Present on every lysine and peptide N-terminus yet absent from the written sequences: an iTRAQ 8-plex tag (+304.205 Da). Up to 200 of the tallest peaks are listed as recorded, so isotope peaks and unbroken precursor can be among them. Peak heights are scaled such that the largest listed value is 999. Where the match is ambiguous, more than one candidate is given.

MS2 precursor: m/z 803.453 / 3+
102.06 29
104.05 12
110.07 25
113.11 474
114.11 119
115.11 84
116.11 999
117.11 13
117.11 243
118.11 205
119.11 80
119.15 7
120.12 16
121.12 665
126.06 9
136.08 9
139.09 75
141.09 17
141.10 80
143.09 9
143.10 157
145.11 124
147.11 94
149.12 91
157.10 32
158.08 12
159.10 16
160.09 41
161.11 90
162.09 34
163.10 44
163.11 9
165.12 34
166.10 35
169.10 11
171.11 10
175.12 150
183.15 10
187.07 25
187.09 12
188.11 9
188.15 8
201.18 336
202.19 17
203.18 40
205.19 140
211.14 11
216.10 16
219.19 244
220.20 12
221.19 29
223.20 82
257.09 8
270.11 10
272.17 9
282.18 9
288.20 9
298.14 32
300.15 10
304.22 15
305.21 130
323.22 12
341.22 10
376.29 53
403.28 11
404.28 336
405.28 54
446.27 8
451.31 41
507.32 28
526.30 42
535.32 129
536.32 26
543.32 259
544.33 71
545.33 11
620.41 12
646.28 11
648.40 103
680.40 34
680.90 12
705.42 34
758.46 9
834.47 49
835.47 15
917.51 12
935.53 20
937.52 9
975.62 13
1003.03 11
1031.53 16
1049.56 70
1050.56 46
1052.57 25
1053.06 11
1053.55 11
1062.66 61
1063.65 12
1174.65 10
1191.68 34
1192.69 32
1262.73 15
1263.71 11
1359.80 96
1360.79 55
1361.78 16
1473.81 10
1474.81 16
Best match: VMLGETNPAESKPGTIR
Certainty: very strong
Calculated mass: 2407.3355 Da
Matched intensity: 72%
Backbone bonds with an ion: 15 of 16
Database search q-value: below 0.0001
Observed mass: 2407.337 Da
Peaks accounted for:
- 116.11: reporter
- 121.12: reporter
- 113.11: reporter
- 404.28: b1
- 543.32: y5
- 117.11: reporter
- 118.11: reporter
- 175.12: y1
- 305.21: tag ion
- 535.32: b2
- 114.11: reporter
- 648.40: b3
- 1359.80: y10
- 115.11: reporter
- 119.11: reporter
- 141.10: int(PA-CO)
- 544.33: y5 isotope
- 1049.56: b7
- 1062.66: y7
- 1360.79: y10 isotope
- 405.28: b1 isotope
- 376.29: a1
- 834.47: b5
- 1050.56: b7 isotope
- 526.30: y5-NH3
- 680.40: y10++
- 1191.68: y8
- 705.42: b4
- 298.14: int(PAE)
- 1192.69: y8 isotope
- 102.06: E immonium
- 507.32: a2
- 536.32: b2 isotope
- 1052.57: b15-NH3++
- 187.07: int(GE)
- 935.53: b6
- 120.12: reporter
- 216.10: int(TN)
- 1474.81: y11 isotope
- 1031.53: b7-H2O
- 835.47: b5 isotope
- 1262.73: y9
- 117.11: reporter
- 975.62: y6
- 680.90: y10++ isotope
- 104.05: M immonium
- 620.41: a3
- 917.51: b6-H2O
- 1003.03: y16++
- 169.10: int(PA)
- 1053.55: b15-NH3++ 2nd isotope
- 1053.06: b15-NH3++ isotope
- 300.15: int(LGE)
- 1473.81: y11
- 171.11: int(LG)
- 1174.65: y8-NH3
- 272.17: y5++
- 937.52: y15++
- 288.20: y2
- 446.27: y4

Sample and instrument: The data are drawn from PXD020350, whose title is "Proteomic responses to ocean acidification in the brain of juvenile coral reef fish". Sample source (organism): Acanthochromis polyacanthus. The sample: material: whole brain; time: juvenile, 5 weeks old; extract: protein, tryptic peptides, SCX fractionated; mixed channels: control and elevated CO2 (short-term, long-term, inter-generational) for sensitive and tolerant parental phenotypes. The protease here was trypsin. Mass spectrometer: Q Exactive HF.